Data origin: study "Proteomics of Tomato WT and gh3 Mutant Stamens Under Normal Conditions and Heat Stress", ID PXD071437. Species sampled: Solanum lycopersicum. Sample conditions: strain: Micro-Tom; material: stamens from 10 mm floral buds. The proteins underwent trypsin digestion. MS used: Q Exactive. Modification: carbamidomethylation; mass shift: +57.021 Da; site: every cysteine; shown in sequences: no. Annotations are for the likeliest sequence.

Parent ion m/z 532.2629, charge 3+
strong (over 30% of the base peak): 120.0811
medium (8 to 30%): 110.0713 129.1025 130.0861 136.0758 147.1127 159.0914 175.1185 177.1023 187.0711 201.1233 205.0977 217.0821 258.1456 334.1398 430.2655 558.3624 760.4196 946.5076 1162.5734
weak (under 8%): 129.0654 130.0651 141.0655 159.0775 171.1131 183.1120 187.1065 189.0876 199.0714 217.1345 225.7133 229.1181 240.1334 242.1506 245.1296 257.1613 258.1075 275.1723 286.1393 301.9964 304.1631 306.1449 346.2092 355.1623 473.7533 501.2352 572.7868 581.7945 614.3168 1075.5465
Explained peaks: {"y1": 147.1127, "y4": 430.2655, "y5": 558.3624, "y7": 760.4196, "y8": 946.5076, "y8^2": 473.7533, "y9": 1075.5465, "y10": 1162.5734, "y10^2": 581.7945, "b2": 205.0977, "b3": 334.1398, "y1-H2O": 129.1025, "y1-NH3": 130.0861, "y10-H2O^2": 572.7868, "a2": 177.1023, "a3": 306.1449, "internal GE-CO": 159.0775, "internal GE": 187.0711, "internal VS": 187.1065, "internal SE-CO": 189.0876, "internal SE-H2O": 199.0714, "internal EV-CO": 201.1233, "internal SE": 217.0821, "internal EV": 229.1181, "internal GEV": 286.1393, "imm. F": 120.0811, "imm. W": 159.0914}
Assignment: FGEVSEWSDKPSVK - 99%
Molecular formula: C72H107N17O24 | Calculated mass: 1593.7675 Da | Mass error: -0.4 ppm | Intensity explained: 78% | Backbone bonds with an ion: 9 of 13 | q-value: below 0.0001 | From protein: Inosine nucleosidase (LOC101262693, A0A3Q7J671) | Observed mass: 1593.767 Da